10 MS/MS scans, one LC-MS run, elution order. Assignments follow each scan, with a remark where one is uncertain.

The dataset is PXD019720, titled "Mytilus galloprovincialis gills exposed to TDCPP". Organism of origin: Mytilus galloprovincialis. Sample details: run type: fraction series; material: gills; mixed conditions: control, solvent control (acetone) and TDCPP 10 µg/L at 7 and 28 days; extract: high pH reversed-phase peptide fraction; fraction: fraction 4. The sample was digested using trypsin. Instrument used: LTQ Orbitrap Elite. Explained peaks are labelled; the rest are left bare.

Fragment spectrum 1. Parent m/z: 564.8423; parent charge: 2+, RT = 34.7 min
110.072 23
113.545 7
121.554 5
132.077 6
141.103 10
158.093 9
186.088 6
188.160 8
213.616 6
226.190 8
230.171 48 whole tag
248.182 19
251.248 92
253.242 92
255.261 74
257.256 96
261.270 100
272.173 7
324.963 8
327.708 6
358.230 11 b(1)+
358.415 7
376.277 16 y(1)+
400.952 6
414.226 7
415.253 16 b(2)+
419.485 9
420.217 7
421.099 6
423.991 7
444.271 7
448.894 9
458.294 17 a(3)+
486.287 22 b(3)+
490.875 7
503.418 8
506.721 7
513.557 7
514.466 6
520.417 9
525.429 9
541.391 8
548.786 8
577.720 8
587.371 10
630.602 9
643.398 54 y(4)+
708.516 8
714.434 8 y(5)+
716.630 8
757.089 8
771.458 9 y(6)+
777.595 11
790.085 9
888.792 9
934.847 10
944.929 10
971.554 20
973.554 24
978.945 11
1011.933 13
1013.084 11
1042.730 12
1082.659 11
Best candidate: [TMT6plex]-QGAP[Oxidation]GPK[TMT6plex] (prob. 35%); alternatively anything else (prob. 65%)
Precursor neutral mass: 1127.670 Da

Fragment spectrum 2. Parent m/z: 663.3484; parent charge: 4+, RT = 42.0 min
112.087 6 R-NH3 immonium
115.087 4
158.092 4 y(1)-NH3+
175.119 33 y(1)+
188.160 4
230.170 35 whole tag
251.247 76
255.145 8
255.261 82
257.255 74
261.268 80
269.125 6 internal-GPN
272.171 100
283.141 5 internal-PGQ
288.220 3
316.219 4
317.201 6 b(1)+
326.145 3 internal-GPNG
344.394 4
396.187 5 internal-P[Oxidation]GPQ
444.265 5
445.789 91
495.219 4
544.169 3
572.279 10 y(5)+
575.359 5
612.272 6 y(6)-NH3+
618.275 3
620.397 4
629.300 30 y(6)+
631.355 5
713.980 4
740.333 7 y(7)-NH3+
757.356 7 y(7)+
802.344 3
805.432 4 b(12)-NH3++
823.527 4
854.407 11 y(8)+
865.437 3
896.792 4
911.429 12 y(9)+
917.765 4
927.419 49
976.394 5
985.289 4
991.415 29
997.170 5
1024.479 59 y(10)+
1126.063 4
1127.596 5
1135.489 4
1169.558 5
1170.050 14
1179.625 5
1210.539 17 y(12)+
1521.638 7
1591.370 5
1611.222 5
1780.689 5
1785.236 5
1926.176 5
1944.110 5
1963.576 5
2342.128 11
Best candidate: [TMT6plex]-SGK[TMT6plex]PGQVGDRGEP[Oxidation]GPQGPNGER (prob. 40%); alternatively anything else (prob. 60%)
Precursor neutral mass: 2649.364 Da

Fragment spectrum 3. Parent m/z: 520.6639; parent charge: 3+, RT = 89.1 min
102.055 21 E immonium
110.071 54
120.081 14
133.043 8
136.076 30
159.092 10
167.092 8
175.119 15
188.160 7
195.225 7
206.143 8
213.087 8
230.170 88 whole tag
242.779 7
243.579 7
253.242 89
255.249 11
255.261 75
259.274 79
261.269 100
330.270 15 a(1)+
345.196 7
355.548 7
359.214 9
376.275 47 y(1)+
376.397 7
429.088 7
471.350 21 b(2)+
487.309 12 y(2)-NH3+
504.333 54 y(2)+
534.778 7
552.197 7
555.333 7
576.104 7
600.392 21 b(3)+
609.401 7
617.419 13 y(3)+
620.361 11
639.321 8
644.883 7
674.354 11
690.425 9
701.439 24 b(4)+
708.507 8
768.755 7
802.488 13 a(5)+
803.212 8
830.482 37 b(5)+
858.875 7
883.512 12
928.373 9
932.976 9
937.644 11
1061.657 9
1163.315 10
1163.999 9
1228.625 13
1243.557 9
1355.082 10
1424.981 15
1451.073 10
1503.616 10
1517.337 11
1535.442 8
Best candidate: K[TMT6plex]LETELIQK[TMT6plex] (prob. 95%)
Formula: C65[13C]8H128N14[15N]2O20 | Protein: Calcyclin-binding protein (MGAL_10B089095, A0A8B6CEY4) | Residues: 37-45 | Precursor neutral mass: 1558.970 Da

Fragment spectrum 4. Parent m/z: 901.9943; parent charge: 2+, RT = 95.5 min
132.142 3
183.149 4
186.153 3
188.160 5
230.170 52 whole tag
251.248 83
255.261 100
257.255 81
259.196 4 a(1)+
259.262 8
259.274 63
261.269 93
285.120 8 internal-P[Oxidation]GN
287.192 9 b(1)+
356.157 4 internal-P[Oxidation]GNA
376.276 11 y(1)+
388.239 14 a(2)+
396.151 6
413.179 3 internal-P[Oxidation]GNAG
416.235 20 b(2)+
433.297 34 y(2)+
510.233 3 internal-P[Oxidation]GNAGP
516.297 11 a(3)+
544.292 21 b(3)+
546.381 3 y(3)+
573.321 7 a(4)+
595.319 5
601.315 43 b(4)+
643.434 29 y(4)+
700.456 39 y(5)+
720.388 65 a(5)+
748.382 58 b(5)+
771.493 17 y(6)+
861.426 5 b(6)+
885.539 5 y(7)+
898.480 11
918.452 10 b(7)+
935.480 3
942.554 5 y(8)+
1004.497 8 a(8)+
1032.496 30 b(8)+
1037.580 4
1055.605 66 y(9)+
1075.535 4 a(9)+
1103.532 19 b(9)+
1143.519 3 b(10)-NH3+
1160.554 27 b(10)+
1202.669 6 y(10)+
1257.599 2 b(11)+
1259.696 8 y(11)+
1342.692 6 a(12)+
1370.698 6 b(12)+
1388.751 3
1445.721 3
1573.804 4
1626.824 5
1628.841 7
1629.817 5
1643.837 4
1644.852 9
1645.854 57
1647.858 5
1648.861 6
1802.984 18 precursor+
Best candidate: [TMT6plex]-GEQGFP[Oxidation]GNAGPIGK[TMT6plex] (prob. 90%)
Formula: C74[13C]8H129N19[15N]2O24 | Protein: Collagen, type I, alpha (MGAL_10B045976, A0A8B6F890) | Residues: 88-101 | Precursor neutral mass: 1801.974 Da

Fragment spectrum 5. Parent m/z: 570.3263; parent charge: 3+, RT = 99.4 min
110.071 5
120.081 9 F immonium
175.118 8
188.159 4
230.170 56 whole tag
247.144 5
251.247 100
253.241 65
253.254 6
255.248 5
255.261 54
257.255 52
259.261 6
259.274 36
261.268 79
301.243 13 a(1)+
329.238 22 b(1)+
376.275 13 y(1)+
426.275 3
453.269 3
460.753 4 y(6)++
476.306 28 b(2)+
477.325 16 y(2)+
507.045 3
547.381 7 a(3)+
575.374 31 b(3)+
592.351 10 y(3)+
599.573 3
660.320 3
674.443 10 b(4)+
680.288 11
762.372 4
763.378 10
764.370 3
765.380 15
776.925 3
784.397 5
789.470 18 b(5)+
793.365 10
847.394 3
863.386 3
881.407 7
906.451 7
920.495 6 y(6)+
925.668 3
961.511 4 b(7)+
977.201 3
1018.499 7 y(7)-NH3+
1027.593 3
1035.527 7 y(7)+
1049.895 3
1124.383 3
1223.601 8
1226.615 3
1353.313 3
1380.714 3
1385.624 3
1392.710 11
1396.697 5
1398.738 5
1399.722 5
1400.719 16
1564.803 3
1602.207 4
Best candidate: [TMT6plex]-VFVVN[Deamidated]GDRDTK[TMT6plex] (prob. 99%)
Formula: C70[13C]8H127N17[15N]2O23 | Protein: adenylate kinase (MGAL_10B065799, A0A8B6BEU5) | Residues: 352-362 | Precursor neutral mass: 1707.957 Da

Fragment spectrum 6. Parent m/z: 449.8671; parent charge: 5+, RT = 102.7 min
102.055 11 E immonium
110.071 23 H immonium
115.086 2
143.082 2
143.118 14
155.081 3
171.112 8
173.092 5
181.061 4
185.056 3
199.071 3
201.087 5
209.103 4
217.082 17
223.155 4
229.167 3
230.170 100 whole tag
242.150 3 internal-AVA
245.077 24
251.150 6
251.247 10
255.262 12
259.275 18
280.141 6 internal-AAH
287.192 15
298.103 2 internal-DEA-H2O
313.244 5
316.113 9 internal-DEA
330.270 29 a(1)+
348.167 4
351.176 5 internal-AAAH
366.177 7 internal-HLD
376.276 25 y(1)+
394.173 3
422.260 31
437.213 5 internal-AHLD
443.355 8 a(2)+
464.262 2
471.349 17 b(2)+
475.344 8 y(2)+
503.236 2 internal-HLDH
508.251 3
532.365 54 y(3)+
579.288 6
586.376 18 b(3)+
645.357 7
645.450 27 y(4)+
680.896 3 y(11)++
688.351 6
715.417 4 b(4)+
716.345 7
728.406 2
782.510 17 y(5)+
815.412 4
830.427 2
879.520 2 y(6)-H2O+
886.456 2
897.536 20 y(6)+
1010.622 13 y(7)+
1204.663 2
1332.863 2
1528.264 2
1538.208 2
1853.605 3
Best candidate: K[TMT6plex]LDEAVAAAHLDHLGVK[TMT6plex] (prob. 65%); alternatively [TMT6plex]-KLDEAVAAAHLDHLGVK[TMT6plex] (prob. 30%)
Positional isomers that this scan does not fully resolve.
Protein: Adenosylhomocysteinase (MGAL_10B091492, A0A8B6DSL8) | Residues: 390-406 | Precursor neutral mass: 2244.299 Da

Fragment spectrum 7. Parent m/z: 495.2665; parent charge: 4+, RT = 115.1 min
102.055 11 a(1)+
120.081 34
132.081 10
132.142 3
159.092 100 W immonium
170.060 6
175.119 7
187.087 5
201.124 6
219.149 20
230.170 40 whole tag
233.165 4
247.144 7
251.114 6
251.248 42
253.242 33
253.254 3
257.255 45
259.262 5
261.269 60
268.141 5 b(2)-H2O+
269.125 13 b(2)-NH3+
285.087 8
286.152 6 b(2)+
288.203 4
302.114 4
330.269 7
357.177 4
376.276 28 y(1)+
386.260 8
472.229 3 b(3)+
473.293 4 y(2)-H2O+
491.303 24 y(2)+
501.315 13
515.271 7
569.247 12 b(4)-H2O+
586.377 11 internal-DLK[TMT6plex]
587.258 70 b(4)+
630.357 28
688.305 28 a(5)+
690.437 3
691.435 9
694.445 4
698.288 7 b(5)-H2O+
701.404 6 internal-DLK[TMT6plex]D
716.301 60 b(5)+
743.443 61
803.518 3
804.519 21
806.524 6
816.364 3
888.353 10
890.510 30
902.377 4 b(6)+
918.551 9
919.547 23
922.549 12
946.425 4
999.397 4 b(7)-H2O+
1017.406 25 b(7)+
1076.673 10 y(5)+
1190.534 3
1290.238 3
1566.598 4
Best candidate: ERWDEWDLK[TMT6plex]DK[TMT6plex] (prob. 99%)
Formula: C84[13C]8H138N20[15N]2O26 | Precursor neutral mass: 1977.037 Da

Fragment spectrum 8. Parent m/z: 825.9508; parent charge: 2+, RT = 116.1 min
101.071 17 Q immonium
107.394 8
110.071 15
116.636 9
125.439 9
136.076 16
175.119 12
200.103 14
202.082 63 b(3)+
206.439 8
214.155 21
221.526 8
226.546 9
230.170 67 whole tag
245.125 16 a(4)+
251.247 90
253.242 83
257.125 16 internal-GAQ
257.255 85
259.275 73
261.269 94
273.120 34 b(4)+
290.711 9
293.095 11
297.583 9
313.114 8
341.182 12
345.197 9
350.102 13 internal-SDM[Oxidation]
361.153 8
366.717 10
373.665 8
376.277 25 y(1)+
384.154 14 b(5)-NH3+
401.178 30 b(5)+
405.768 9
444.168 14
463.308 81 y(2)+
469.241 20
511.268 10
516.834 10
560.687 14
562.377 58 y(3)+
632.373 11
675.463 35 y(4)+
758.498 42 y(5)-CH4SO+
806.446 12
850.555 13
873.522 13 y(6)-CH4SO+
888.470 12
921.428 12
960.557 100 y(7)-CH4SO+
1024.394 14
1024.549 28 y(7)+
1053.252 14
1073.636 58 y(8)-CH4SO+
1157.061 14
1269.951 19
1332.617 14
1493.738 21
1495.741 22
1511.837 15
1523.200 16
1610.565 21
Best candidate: SGGAQLLSDM[Oxidation]IVSK[TMT6plex] (prob. 99%)
Formula: C67[13C]4H124N17[15N]O24S | Precursor neutral mass: 1649.887 Da

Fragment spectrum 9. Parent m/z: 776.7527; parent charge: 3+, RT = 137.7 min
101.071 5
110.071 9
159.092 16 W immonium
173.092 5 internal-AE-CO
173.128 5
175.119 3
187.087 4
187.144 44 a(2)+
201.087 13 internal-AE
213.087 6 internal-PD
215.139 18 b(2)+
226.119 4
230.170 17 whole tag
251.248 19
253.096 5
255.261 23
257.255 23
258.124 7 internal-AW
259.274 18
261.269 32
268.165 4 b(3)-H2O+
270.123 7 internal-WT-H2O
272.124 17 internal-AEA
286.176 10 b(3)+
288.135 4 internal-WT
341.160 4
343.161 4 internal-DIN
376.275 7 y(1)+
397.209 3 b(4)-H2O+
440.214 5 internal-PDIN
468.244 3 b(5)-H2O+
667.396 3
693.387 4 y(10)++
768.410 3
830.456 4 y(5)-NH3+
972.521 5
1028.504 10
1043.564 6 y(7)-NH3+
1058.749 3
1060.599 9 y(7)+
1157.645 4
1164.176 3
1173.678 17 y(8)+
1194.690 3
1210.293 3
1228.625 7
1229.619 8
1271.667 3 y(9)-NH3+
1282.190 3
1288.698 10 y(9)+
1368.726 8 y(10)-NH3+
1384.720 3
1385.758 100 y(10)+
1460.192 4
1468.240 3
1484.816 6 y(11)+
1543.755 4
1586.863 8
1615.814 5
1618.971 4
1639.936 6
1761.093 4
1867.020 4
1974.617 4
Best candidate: TIAEAAWTVPDINVEEGRK[TMT6plex] (prob. 90%)
Formula: C100[13C]4H167N26[15N]O33 | Protein: Uncharacterized protein (MGAL_10B086790, A0A8B6C5U0) | Residues: 153-171 | Precursor neutral mass: 2327.236 Da

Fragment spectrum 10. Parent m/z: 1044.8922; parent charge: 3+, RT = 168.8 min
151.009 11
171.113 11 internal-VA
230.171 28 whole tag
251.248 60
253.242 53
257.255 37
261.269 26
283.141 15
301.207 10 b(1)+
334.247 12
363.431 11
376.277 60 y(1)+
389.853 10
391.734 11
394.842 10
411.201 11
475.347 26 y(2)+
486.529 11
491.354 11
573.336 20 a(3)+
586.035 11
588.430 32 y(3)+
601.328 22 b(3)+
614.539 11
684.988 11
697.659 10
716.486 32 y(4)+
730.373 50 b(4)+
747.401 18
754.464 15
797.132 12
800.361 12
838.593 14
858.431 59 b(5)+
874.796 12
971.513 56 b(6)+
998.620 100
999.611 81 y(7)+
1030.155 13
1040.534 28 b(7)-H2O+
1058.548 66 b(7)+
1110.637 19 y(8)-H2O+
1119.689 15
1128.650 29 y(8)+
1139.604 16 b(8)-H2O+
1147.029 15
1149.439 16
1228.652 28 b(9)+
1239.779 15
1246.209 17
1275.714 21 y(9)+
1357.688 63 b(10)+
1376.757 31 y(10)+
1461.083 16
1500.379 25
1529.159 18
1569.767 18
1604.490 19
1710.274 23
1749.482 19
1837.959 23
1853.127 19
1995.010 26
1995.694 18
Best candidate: [TMT6plex]-AYHEQLSVAEITNATFEPAN[Deamidated]QLVK[TMT6plex] (prob. 90%)
Formula: C135[13C]8H224N32[15N]2O44 | Protein: Uncharacterized protein (MGAL_10B059494, A0A8B6EB88) | Residues: 238-261 | Precursor neutral mass: 3131.655 Da